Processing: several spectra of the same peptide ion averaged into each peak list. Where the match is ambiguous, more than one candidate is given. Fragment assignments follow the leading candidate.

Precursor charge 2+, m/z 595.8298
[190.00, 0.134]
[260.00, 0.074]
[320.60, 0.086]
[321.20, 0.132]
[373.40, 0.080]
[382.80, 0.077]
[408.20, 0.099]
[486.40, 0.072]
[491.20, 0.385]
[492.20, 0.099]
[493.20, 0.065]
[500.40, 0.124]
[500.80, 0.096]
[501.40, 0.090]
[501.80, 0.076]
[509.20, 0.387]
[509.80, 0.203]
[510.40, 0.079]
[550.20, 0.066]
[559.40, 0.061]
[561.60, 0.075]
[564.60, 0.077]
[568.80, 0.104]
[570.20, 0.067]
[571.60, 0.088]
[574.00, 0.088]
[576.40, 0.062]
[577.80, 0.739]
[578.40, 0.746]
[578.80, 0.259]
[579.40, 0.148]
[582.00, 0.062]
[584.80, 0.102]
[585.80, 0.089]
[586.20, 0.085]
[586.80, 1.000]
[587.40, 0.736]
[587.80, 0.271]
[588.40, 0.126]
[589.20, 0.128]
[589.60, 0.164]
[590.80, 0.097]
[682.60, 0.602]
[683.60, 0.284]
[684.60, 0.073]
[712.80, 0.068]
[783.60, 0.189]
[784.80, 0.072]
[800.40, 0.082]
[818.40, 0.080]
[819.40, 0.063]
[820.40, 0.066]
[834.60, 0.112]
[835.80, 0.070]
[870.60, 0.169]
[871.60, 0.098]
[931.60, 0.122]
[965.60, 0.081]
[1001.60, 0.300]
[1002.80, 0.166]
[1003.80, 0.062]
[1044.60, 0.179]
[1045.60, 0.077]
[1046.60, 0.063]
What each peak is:
p-H2O++ 586.80
y6 682.60
b4 509.20
b4-H2O 491.20
y9 1001.60
y6 13C 683.60
y7 783.60
b9 1044.60
y8 870.60
b1 190.00
b2 321.20
b8 931.60
b3 408.20
b4-H2O 13C 492.20
y8 13C 871.60
b7-H2O 800.40
y3 373.40
b7 818.40
b9 13C 1045.60
y4 486.40
First choice: [Acetyl]-M[Oxidation]MSTPVILLK
Probability: 98%
PTMs: acetylation on the N-terminus and oxidation on M1
Elemental formula: C53H95N11O15S2
Matched intensity: 42%
Bonds covered: 8 of 9
Residues whose order the peaks leave open: P5-V6

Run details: Taxonomy: Danio rerio. Fragment ions were generated by CID. Fragment m/z values are accurate only to about 0.5.